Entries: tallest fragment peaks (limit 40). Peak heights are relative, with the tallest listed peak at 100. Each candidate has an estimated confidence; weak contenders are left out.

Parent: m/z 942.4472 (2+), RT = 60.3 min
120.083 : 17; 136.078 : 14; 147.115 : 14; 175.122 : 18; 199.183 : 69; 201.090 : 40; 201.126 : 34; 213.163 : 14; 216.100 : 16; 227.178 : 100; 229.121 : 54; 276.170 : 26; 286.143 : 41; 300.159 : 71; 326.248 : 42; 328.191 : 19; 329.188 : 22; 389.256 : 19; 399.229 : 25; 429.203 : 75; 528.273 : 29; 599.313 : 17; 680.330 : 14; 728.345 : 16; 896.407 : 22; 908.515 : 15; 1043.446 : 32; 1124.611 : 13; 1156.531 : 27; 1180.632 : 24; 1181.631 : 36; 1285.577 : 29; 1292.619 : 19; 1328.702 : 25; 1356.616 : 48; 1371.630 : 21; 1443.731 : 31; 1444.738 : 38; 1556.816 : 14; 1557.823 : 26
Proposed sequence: DLAEVAEIM(+15.99)SEFDEAAK (confidence 99%)
Precursor error: +15.5 ppm; Cleavages seen: 10 of 16; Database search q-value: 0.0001; Protein match: Bifunctional oligoribonuclease/PAP phosphatase NrnA (RAK27_06335, A0AAW9K178); Protein positions: 298-314; Measured neutral mass: 1882.880 Da; Order taken from the database: D1-L2, S10-E11, F12-A16
Marked peaks: 147.115 [y1], 680.330 [y6], 896.407 [y8], 1043.446 [y9], 1156.531 [y10], 1285.577 [y11], 1356.616 [y12], 229.121 [b2], 300.159 [b3], 429.203 [b4], 528.273 [b5], 599.313 [b6], 1292.619 [y12-CH4SO], 201.126 [a2], 201.090 [int AE], 120.083 [imm(F)]

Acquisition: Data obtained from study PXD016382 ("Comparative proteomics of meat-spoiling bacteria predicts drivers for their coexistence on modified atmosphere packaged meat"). Recorded for this sample: material: bacterial cells; medium: meat simulation medium; time: exponential growth phase. Enzymatic digestion was performed using trypsin. Data were collected with HCD fragmentation on Q Exactive HF-X.